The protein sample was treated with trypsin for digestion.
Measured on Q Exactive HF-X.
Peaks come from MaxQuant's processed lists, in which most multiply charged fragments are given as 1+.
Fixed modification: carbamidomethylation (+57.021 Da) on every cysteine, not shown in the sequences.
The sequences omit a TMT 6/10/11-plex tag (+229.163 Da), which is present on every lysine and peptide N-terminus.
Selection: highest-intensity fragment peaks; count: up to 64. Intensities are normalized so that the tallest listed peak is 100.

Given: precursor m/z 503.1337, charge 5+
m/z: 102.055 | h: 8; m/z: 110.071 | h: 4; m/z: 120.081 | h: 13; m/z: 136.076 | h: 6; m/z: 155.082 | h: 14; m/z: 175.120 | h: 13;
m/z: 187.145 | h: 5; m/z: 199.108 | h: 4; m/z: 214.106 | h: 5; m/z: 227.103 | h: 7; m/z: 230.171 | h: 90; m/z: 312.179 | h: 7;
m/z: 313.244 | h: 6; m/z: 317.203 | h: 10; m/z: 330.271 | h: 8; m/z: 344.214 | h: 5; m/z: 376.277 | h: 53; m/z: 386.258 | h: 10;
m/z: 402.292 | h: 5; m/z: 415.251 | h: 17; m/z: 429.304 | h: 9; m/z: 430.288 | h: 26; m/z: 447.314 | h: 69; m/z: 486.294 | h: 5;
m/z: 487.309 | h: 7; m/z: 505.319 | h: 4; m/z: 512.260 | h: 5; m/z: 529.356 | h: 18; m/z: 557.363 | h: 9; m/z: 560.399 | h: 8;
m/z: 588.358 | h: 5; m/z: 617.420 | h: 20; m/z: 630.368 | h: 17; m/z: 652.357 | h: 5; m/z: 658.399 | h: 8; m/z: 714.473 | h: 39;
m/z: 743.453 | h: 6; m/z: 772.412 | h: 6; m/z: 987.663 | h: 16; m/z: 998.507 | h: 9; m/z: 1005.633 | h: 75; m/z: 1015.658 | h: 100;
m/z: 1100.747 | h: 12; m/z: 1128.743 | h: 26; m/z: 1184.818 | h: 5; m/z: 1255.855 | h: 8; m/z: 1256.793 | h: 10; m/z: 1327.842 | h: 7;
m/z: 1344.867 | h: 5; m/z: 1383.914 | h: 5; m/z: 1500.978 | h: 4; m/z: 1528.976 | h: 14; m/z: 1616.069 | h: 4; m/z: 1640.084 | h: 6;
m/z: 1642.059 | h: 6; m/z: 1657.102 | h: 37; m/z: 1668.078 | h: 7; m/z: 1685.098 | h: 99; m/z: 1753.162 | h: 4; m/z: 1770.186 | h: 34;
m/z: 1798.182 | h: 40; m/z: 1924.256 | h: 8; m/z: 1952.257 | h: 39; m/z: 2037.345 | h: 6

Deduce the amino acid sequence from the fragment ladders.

In neutral form, the 5+ precursor at m/z 503.1337 has a mass of 2510.632 Da.

y series, reading in from the C-terminus, initial value water plus a proton (19.018):
y1 376.277: +357.259 = K(+229.16)
y2 447.314: +71.037 = A
y3 560.399: +113.085 = L/I
y4 617.420: +57.021 = G
y5 714.473: +97.053 = P
y7 1184.818: +470.345 = a gap (could be K(+229.16) + L/I, in either order)
y8 1255.855: +71.037 = A
y9 1383.914: +128.059 = Q
Gap between the last y ion and the whole peptide (MH+): 1127.73 = a gap, not read here

b ladder, starting at 1.007 for a proton, read from the N-terminus:
b1 317.203: +316.196 = S with the terminal +229.16
b2 430.288: +113.085 = L/I
b3 529.356: +99.068 = V
b4 658.399: +129.043 = E
b5 1015.658: +357.259 = K(+229.16)
b6 1128.743: +113.085 = L/I
b7 1256.793: +128.050 = Q
b8 1327.842: +71.049 = A
b9 1685.098: +357.256 = K(+229.16)
b10 1798.182: +113.084 = L/I
b12 1952.257: +154.075 = a gap (could be G + P, in either order)
What remains between the final b ion and the whole peptide (MH+, less water)? 541.37 = a gap, not read here

Peptide: SIVEKIQAKLPGIAK | calculated mass: 2510.634 Da. The steps do not tell L from I, so the letters chosen there are not shown by the ladders.

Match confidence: secure, 99%
Fragment ions: y1 = 376.277 | y2 = 447.314 | y3 = 560.399 | y4 = 617.420 | y5 = 714.473 | y7 = 1184.818 | y8 = 1255.855 | y9 = 1383.914 | b1 = 317.203 | b2 = 430.288 | b3 = 529.356 | b4 = 658.399 | b5 = 1015.658 | b6 = 1128.743 | b7 = 1256.793 | b8 = 1327.842 | b9 = 1685.098 | b10 = 1798.182 | b12 = 1952.257 | y2-H2O = 429.304 | b9-NH3 = 1668.078 | a2 = 402.292 | a5 = 987.663 | a6 = 1100.747 | a9 = 1657.102 | a10 = 1770.186 | a12 = 1924.256 | internal PG = 155.082 | internal EK = 487.309 | internal QAK = 557.363 | E immonium = 102.055 | whole tag = 230.171